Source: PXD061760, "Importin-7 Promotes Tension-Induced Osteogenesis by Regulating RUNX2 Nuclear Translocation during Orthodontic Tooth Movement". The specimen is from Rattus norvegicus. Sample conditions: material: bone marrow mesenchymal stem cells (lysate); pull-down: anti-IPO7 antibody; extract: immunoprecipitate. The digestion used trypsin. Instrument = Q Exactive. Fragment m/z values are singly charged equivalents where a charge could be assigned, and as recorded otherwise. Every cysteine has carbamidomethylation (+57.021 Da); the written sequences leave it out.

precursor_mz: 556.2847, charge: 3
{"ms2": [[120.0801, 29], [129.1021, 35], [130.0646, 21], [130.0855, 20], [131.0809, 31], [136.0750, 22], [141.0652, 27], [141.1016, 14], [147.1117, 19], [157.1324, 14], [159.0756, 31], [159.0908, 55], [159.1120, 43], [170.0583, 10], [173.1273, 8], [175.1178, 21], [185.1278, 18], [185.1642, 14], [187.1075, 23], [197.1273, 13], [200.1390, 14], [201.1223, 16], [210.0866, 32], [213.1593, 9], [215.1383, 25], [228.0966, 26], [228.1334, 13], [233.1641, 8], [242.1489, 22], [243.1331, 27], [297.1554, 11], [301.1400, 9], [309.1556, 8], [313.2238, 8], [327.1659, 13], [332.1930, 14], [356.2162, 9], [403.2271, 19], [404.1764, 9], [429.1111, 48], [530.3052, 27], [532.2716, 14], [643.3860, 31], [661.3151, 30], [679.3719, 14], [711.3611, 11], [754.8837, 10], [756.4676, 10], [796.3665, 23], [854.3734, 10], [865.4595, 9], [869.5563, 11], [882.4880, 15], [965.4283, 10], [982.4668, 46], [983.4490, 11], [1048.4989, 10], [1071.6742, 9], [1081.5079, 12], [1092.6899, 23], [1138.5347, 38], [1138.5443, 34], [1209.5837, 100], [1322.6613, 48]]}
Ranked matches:
- GTSVIAGVWLEEAGQK plus a sodium ion in place of a proton (+21.982 Da), site not determined, 90%
Matched peaks: y1 at 147.1117, y3 at 332.1930, y4 at 403.2271, y5 at 532.2716, y7 at 796.3665, y8 at 982.4668, y9 at 1081.5079, y10 at 1138.5443, y11 at 1209.5837, y12 at 1322.6613, y13++ at 711.3611, y14++ at 754.8837, b2 at 159.0756, y1-H2O at 129.1021, y1-NH3 at 130.0855, y8-NH3 at 965.4283, b2-H2O at 141.0652, b3-H2O at 228.0966, b4-H2O at 327.1659, a2 at 131.0809, int(IA-CO) at 157.1324, int(SV-CO) at 159.1120, int(IA) at 185.1278, int(VI-CO) at 185.1642, int(SV) at 187.1075, int(VI) at 213.1593, int(AGV) at 228.1334, int(IAG) at 242.1489, Imm-W at 159.0908